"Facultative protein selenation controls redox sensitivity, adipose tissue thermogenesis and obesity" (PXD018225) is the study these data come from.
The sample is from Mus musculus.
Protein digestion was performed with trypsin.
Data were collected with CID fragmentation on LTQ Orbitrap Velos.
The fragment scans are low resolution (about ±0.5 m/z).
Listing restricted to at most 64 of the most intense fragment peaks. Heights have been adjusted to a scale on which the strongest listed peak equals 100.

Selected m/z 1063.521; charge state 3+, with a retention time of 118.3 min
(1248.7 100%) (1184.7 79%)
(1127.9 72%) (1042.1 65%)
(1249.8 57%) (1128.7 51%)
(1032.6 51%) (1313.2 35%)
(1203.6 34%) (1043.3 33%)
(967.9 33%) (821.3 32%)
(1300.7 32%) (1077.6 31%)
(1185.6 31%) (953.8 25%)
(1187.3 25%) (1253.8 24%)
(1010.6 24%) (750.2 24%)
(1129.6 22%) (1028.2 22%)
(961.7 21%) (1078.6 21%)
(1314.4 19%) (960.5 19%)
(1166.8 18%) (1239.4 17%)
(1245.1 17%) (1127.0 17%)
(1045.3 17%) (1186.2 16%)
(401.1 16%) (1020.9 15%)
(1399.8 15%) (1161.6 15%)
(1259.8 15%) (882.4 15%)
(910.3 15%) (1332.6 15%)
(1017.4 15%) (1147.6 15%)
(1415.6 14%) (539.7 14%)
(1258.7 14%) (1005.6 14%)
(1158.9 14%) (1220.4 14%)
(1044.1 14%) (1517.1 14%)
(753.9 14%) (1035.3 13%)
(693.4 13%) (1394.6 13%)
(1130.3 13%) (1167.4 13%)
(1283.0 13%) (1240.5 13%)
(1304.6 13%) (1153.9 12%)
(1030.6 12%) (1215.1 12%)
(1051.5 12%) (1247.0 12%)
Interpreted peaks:
ion	m/z
b3	401.1
b5	693.4
b6	750.2
y14^2	753.9
b7	821.3
y17^2	910.3
y18^2	960.5
b18-18^2	961.7
b9-18	1017.4
b9	1035.3
y19^2	1042.1
y9	1077.6
y9 M+1	1078.6
y21^2	1127.9
y10-17	1161.6
y22^2	1184.7
y23^2	1220.4
y24^2	1248.7
y25^2	1313.2
y26^2	1394.6
Ranked matches:
1. C(nem)GDYEGALTAYTQALSLGATPQDQAILHR	highly likely, 90%
PTMs: N-ethylmaleimide on C1
Molecular formula: C138H214N38O47S
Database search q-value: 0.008
Protein: Protein unc-45 homolog A (Unc45a, Q99KD5)
Protein positions: 34-62
Organism: Mus musculus
Stretches of unproven order: C1-D3, Q13-L15, S16-T20, P21-R29